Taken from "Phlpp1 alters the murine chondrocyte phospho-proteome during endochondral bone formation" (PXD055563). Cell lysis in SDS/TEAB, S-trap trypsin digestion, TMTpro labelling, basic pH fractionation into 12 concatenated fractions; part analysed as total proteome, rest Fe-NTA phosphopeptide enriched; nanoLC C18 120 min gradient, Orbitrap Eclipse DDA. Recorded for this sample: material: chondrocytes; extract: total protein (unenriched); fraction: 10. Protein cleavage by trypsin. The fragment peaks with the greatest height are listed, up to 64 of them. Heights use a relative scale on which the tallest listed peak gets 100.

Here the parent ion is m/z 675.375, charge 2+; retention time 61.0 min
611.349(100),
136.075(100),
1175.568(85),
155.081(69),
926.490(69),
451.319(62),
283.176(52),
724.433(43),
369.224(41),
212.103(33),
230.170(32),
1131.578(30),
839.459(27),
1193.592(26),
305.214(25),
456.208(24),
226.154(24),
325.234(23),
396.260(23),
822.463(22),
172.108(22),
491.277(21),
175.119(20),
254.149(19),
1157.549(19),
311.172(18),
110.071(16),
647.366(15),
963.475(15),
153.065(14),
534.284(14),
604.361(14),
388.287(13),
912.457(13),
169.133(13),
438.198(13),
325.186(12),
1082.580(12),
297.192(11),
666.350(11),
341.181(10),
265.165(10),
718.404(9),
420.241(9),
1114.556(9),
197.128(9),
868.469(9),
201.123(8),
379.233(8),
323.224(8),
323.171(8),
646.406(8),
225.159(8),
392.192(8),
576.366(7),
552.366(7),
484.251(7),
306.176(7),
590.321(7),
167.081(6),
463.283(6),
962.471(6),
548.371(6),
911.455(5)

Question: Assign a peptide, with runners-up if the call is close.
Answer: LGPGVSDIC(+57.02)K(+304.21)
Certainty: very strong, 99%

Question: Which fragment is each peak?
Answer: y_1+ +K(+304.21) = 451.319, y_2+ +C(+57.02) = 611.349, y_3+ +I = 724.433, y_4+ +D = 839.459, y_5+ +S = 926.490, y_7+ +GV = 1082.580, y_8++ +P = 590.321, b_4+ = 325.186, a_4+ = 297.192, int GPG = 212.103, int PGV = 254.149, int GPGV = 311.172, int PGVS = 341.181, int PGVSD = 456.208, tag ion = 305.214

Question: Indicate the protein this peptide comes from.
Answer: Prosaposin (Psap, Q61207), residues 232 to 241.

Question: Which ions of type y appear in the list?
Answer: y1, y2, y3, y4, y5, y7 and y8.

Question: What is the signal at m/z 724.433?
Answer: m/z 724.433 corresponds to y_3+, i.e. the last 3 residues (ICK), charge 1+.